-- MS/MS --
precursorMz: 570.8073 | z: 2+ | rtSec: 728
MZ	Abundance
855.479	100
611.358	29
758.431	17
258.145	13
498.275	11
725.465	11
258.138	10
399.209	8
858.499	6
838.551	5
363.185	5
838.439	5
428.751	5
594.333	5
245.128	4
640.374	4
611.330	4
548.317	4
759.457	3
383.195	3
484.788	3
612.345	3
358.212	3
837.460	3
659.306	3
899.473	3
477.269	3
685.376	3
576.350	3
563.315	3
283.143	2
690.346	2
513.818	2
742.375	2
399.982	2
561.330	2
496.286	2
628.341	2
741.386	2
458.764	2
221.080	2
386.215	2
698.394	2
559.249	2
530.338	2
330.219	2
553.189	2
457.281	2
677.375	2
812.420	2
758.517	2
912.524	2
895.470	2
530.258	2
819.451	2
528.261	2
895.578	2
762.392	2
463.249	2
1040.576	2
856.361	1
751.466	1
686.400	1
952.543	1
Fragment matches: {"int. PF": 245.128, "a2": 258.145, "int. LPF": 358.212, "b3": 383.195, "y3": 399.209, "int. PFIV": 457.281, "y8 2+": 484.788, "y4": 498.275, "b4": 530.258, "y5-NH3": 594.333, "y5": 611.358, "y6": 758.431, "y7-H2O": 837.460, "y7": 855.479}
Match: [+57.0215]-DLPFIVSHR
Confidence: likely, 80%
Next best: D[+57.0215]LPFIVSHR (long shot, 10%)
These differ only in where the modification sits.

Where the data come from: The material is from Mus musculus. The sample: method: nanoLC-MS/MS, timsTOF Pro. Digest: trypsin.